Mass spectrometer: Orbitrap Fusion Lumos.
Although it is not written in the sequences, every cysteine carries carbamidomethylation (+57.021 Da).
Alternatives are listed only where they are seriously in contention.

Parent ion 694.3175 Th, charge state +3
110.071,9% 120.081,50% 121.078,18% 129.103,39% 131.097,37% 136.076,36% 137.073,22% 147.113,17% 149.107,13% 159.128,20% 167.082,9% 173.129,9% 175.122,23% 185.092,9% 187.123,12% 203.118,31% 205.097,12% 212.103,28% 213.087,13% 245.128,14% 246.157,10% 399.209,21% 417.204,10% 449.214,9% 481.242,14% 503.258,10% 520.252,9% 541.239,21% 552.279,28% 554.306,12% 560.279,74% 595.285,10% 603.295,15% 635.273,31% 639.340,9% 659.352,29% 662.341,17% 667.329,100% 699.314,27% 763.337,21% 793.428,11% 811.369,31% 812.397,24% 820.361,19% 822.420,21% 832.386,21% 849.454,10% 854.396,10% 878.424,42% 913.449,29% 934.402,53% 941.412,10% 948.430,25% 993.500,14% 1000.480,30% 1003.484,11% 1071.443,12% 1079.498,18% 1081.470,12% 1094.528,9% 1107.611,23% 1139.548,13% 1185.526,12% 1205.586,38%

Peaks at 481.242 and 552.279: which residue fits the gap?
The observed gap, 71.037, agrees with the residue mass of alanine (A), 71.037.

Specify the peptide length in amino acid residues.
18 residues long.

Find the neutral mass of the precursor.
2079.931 Da, obtained as 3 × (m/z − 1.00728).

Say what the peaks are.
{"120.081": "immonium F", "129.103": "y1-H2O+", "136.076": "immonium Y", "147.113": "y1+", "449.214": "b3+", "481.242": "y4+", "520.252": "b4+", "541.239": "b9++", "552.279": "y5+", "635.273": "b5+", "699.314": "y6+", "763.337": "b6+", "812.397": "y7+", "820.361": "b7+", "849.454": "y8-CH4SO+", "913.449": "y8+", "934.402": "b8+", "1000.480": "y9+", "1081.470": "b9+"}

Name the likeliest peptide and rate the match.
RYEADQGNFSTLM(ox)AGNYK
Estimated confidence: 99%
Next best: none found

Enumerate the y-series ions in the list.
y1, y4, y5, y6, y7, y8 and y9.

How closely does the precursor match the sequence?
The error is -0.6 ppm relative to the theoretical m/z of 694.3179.